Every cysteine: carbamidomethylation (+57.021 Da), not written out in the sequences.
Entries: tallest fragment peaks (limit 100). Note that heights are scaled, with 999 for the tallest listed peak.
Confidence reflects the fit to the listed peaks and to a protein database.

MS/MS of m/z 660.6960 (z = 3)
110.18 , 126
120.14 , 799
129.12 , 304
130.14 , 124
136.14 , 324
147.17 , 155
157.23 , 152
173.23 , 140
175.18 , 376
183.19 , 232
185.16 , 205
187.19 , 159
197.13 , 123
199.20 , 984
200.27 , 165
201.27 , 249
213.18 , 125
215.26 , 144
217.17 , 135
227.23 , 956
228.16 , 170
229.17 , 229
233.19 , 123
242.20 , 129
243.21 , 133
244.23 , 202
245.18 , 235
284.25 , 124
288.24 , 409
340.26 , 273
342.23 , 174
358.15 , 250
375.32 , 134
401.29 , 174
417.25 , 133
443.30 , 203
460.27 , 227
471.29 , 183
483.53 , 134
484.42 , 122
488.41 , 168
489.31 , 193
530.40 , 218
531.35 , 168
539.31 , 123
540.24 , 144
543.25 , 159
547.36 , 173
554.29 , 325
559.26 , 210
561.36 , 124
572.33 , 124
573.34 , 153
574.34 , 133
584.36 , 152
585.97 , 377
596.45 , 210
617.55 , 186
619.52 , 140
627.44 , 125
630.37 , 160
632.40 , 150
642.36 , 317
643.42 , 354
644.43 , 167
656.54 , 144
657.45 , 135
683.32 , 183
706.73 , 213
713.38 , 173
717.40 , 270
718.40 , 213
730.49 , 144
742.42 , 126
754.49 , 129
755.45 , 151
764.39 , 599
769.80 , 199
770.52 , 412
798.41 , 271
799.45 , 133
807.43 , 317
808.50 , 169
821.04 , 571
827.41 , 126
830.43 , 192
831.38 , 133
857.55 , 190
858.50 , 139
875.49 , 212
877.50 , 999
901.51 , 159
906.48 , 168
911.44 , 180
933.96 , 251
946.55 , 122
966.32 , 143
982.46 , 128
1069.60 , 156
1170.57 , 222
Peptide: ILLLDEITSALDEHNKR
Posterior probability: 99%
Also possible: none found
PTMs: none
Precursor error: -1.3 ppm
Matched intensity: 34%
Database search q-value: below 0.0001
Order not shown by the fragments: D5-E6, T8-S9, N15-K16
Ion assignments: 110.18 [immonium H], 175.18 [y1], 199.20 [a2], 227.23 [b2], 340.26 [b3], 417.25 [y3], 554.29 [y4], 585.97 [y10++], 642.36 [y11++], 683.32 [y5], 764.39 [y13++], 798.41 [y6], 799.45 [y6 isotope], 821.04 [y14++], 877.50 [y15++], 911.44 [y7], 933.96 [y16++], 982.46 [y8], 1069.60 [y9 or b10], 1170.57 [y10]

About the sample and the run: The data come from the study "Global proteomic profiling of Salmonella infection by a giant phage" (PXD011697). Organism: Salmonella phage SPN3US. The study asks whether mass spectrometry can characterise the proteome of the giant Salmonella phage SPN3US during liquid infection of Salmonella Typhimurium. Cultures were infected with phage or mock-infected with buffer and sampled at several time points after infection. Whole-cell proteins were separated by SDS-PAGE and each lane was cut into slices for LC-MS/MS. Sample details: material: cells; medium: M9CA medium with glucose. The protease used was trypsin. These spectra were measured on Orbitrap Fusion Lumos. Fragment tolerance: 0.5 m/z.